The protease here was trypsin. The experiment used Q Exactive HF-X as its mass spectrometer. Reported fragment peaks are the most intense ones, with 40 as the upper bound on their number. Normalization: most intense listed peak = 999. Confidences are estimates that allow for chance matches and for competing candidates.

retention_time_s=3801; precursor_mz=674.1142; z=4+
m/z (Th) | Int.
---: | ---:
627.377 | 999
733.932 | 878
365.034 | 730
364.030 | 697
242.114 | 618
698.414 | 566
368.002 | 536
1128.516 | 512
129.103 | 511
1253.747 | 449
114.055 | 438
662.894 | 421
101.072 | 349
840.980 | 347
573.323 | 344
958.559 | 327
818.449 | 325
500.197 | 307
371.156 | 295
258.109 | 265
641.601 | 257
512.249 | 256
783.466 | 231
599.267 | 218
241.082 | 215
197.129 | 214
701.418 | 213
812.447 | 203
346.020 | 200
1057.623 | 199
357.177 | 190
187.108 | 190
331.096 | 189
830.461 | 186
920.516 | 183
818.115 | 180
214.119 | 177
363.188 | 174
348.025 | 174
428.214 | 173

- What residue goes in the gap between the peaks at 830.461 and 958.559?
  For a gap of 128.098, the match is lysine (K), with residue mass 128.095.

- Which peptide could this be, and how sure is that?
  [Acetyl]-AQEEVQKSADVAAAPVVKEKPITDK
Confidence in the match: 99%
Alternatives: n/a

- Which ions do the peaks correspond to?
  627.377: y11^2 | 733.932: y14^2 | 242.114: b2 | 698.414: y13^2 | 1128.516: b10 | 129.103: y1-18 | 1253.747: y11 | 114.055: b1 | 662.894: y12^2 | 101.072: Q immonium | 840.980: y16^2 | 573.323: y5 | 958.559: y8 | 818.449: y23^3 isotope | 500.197: b4 | 371.156: b3 | 258.109: internal-QE | 783.466: y15^2 | 599.267: b5 | 197.129: internal-PV | 701.418: y6 | 812.447: y7-18 | 1057.623: y9 | 357.177: internal-EVQ | 830.461: y7 | 818.115: y23^3 | 214.119: a2 | 363.188: y3 | 428.214: b7^2

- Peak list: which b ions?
  b1, b2, b3, b4, b5, b7 and b10.

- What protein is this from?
  Patellin-1 (PATL1, Q56WK6), residues 2 to 26 (other genes whose proteins hold it: 2).